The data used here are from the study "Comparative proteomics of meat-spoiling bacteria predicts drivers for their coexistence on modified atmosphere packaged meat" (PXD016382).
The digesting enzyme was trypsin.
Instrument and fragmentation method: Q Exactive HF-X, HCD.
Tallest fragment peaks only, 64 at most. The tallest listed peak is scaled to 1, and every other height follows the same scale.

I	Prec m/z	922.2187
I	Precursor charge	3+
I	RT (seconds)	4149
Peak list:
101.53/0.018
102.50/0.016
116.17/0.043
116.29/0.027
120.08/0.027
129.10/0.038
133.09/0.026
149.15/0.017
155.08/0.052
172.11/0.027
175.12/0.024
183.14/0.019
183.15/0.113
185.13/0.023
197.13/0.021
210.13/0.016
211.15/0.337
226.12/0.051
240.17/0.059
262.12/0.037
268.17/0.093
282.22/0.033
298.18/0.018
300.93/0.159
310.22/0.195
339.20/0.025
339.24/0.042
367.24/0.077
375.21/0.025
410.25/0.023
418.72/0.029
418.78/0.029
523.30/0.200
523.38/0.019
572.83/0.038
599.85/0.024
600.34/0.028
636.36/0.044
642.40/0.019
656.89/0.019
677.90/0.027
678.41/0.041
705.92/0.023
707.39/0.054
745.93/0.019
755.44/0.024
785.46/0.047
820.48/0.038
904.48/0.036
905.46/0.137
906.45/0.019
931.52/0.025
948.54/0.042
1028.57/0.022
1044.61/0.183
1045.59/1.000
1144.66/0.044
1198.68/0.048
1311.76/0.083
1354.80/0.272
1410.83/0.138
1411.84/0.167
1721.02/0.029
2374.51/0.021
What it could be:
- KMPVTIFNIPGIVPLVPGALAYQAVR 0.90
Mods: none
Theoretical neutral mass: 2763.5873 Da
Precursor mass error: +17.0 ppm
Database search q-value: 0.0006
From protein: Threonine/Serine exporter ThrE domain-containing protein (CKN69_04915, A0A7Z8CZG1)
Precursor neutral mass: 2763.634 Da
Ion assignments:
* 175.12 = y1
* 636.36 = y5
* 707.39 = y6
* 820.48 = y7
* 948.54 = y9
* 1045.59 = y10
* 523.30 = y10++
* 1144.66 = y11
* 572.83 = y11++
* 1354.80 = y13
* 677.90 = y13++
* 1721.02 = y17
* 931.52 = b8
* 1044.61 = b9
* 1198.68 = b11
* 599.85 = b11++
* 1311.76 = b12
* 1410.83 = b13
* 705.92 = b13++
* 1028.57 = y10-NH3
* 745.93 = b14-NH3++
* 155.08 = internal PG
* 183.15 = internal IP-CO
* 185.13 = internal AL
* 197.13 = internal PV
* 211.15 = internal IP
* 226.12 = internal PGA
* 262.12 = internal FN
* 268.17 = internal IPG
* 298.18 = internal PVT
* 310.22 = internal IVP
* 375.21 = internal IFN
* 410.25 = internal PGALA
* 120.08 = immonium F
* 678.41 = y13++ 13C
* 1411.84 = b13 13C